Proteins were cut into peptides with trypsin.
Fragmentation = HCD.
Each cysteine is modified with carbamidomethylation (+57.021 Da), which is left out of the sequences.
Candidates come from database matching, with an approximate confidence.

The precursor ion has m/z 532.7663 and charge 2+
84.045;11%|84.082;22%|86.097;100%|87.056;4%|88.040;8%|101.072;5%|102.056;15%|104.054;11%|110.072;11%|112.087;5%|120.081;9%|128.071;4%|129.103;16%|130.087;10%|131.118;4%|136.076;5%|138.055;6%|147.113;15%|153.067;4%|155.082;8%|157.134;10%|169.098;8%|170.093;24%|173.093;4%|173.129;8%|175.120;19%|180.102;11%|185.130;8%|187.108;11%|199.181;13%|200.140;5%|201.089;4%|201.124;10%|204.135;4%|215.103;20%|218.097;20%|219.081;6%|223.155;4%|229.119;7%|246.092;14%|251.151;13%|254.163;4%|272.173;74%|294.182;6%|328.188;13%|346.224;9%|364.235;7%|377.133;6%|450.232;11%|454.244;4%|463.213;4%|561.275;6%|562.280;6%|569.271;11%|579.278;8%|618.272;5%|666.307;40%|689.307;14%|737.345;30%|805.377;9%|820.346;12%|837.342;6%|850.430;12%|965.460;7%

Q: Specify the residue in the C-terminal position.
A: Residue: arginine (R).

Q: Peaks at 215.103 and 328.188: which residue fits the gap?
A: Observed difference: 113.085. Matching residue: leucine or isoleucine (L/I). Residue mass: 113.084.

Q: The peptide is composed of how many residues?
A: A total of 10 residues.

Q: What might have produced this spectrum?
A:
1. VDLASETSSR (prob. 99%)

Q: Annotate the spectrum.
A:
84.05  immonium E-H2O
86.10  immonium L/I
88.04  immonium D
102.06  immonium E
112.09  immonium R-NH3
175.12  y1+
187.11  a2+
215.10  b2+
328.19  b3+
450.23  y4+
579.28  y5+
666.31  y6+
737.35  y7+
850.43  y8+
965.46  y9+
Likely also present: NMMAACDPR (2+, m/z 533.22): b2+ 246.09, y2+ 272.17, b3+ 377.13, y5+ 618.27, y6+ 689.31, y7+ 820.35